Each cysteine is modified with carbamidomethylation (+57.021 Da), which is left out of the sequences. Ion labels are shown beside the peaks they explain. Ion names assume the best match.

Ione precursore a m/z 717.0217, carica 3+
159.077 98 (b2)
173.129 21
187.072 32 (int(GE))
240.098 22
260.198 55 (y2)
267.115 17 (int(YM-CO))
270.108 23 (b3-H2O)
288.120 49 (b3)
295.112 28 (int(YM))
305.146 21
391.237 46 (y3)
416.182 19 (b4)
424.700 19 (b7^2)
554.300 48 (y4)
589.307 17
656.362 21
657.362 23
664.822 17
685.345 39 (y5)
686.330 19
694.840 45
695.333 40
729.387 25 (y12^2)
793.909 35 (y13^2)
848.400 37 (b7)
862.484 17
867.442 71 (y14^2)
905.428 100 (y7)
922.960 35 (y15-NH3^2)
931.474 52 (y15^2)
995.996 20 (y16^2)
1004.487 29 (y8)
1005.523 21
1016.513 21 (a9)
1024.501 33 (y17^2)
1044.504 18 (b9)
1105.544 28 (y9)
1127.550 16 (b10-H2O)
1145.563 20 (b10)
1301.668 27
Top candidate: TGEQFERPVTVGYMYMLK (confidence 99%)
PTMs: none | Formula: C97H149N23O28S2 | Calculated monoisotopic mass: 2148.0384 Da | Error: +2.3 ppm | Explained intensity: 76% | Cleavages seen: 14 of 17 | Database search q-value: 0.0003 | Observed mass: 2148.043 Da

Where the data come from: Protease: trypsin. Instrument: Q Exactive; fragmentation: HCD.